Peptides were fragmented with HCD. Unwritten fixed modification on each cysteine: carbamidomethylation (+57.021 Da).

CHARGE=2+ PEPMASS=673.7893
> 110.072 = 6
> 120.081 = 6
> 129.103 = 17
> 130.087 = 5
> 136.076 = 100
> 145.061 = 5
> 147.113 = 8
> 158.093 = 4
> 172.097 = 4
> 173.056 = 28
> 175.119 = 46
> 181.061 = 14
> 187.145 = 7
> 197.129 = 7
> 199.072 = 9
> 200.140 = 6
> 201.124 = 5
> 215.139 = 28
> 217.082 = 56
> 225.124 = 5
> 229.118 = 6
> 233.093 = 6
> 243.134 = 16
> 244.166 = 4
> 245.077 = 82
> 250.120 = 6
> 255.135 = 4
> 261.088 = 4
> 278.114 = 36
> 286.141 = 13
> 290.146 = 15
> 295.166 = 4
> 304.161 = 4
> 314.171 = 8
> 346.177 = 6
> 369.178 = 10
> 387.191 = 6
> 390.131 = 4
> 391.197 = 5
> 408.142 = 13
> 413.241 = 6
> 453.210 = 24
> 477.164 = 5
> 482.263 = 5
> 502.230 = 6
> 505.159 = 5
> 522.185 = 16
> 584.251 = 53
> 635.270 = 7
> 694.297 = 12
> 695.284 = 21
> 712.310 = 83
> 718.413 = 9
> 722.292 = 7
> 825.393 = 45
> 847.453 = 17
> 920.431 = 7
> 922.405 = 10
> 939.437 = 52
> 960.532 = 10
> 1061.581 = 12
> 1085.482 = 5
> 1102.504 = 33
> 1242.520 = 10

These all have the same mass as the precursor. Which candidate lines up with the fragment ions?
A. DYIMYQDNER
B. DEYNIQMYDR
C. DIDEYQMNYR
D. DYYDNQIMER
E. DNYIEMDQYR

Candidate B.

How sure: very high, 99%
Assigned peaks:
imm Y 136.076
y1-NH3 158.093
y1 175.119
a2 217.082
b2 245.077
int YN-CO 250.120
int YN 278.114
y2 290.146
b3-H2O 390.131
int YNI 391.197
b3 408.142
y3 453.210
b4-NH3 505.159
b4 522.185
y4 584.251
b5 635.270
y5-H2O 694.297
y5-NH3 695.284
y5 712.310
y6 825.393
y7-NH3 922.405
y7 939.437
y8-NH3 1085.482
y8 1102.504